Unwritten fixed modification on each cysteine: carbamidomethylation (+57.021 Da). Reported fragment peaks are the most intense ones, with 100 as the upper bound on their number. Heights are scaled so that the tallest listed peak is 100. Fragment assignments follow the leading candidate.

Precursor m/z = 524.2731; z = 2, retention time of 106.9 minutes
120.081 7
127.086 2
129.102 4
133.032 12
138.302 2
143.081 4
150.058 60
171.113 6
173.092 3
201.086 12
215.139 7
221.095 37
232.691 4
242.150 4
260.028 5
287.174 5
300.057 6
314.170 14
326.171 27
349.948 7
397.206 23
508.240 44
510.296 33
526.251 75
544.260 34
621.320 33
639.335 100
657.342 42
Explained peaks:
143.081,int AA
150.058,y1
171.113,int VA
173.092,a2
201.086,b2
215.139,int TI
221.095,y2
242.150,int VAA
314.170,b3
526.251,b5-H2O
544.260,b5
639.335,b6-H2O
657.342,b6
Peptide call: EAIETIVAAM, confident
Chemical formula: C45H78N10O16S
Precursor error: -0.1 ppm
Share of listed intensity explained: 65%
Backbone bonds with an ion: 6 of 9
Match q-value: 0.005
Protein match: Guanine nucleotide-binding protein G(s) subunit alpha isoforms short (GNAS, P63092)
Location: 101-110
Taxon: Homo sapiens
Neutral mass: 1046.532 Da
Cleavage: one end was not made by the enzyme
Order not shown by the fragments: E1-A2, E4-T5, V7-A8

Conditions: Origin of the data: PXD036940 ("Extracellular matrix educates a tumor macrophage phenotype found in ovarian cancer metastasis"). Source species: Homo sapiens. Conditions of this sample: clinical group: ovarian cancer metastasis; extract: ECM enrichment, urea solubilization, trypsin digest. The peptides result from digestion with trypsin. Data acquired on Q Exactive.